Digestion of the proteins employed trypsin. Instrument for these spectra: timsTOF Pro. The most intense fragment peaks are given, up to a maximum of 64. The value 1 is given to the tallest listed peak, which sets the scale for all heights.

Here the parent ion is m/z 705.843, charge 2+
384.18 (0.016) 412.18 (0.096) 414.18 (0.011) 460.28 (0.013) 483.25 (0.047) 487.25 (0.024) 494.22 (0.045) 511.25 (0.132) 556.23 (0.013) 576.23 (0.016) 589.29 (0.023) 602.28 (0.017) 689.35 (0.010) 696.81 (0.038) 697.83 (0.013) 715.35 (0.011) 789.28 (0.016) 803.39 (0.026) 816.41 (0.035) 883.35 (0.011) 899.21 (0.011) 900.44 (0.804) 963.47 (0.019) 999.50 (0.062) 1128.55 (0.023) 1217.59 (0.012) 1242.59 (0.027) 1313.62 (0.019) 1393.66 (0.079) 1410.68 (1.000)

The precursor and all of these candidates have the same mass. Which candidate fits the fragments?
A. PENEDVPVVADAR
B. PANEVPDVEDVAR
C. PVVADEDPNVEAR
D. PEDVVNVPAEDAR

The answer is PANEVPDVEDVAR, option B. A count of matched b and y ions gives 1 for A, 9 for B, 1 for C and 1 for D.

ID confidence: near certain, 99%
Peak annotations: {"1410.68": "prec", "900.44": "y8", "511.25": "b5", "412.18": "b4", "999.50": "y9", "494.22": "b5-NH3", "1242.59": "y11", "803.39": "y7", "589.29": "y5", "1128.55": "y10", "1313.62": "y12"}